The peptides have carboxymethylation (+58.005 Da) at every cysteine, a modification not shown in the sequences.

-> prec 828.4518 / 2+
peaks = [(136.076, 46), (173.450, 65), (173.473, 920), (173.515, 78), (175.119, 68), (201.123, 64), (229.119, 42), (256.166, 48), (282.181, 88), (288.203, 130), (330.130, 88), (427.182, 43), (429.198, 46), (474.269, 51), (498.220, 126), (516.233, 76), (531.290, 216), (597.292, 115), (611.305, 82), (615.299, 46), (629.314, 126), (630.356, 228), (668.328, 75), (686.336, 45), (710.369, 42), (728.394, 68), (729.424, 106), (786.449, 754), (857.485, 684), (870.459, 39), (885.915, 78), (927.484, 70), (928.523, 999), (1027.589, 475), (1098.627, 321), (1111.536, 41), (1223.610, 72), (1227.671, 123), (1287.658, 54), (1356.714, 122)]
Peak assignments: 175.119 y_1; 288.203 y_2; 474.269 y_4; 531.290 y_5; 630.356 y_6; 729.424 y_7; 786.449 y_8; 857.485 y_9; 928.523 y_10; 1027.589 y_11; 1098.627 y_12; 1227.671 y_13; 1356.714 y_14; 201.123 b_2; 629.314 b_6; 870.459 b_9; 927.484 b_10; 282.181 b_3-H2O; 611.305 b_6-H2O; 710.369 b_7-H2O; 229.119 internal-VE; 256.166 internal-GVV; 330.130 internal-EEA; 429.198 internal-VEEA
Possible peptides:
#1 LSVEEAVAAGVVGGELR - 99%
Modifications: none
Calculated mass: 1654.8890 Da
Error: +0.0 ppm
Intensity explained: 72%
Cleavages seen: 14 of 16
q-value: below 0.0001
Neutral mass: 1654.889 Da
Residues the ladder does not order: L1-S2, G14-E15

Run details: The sample derives from Sus scrofa. Proteolytic enzyme: trypsin. What were the spectra measured on? Orbitrap Fusion.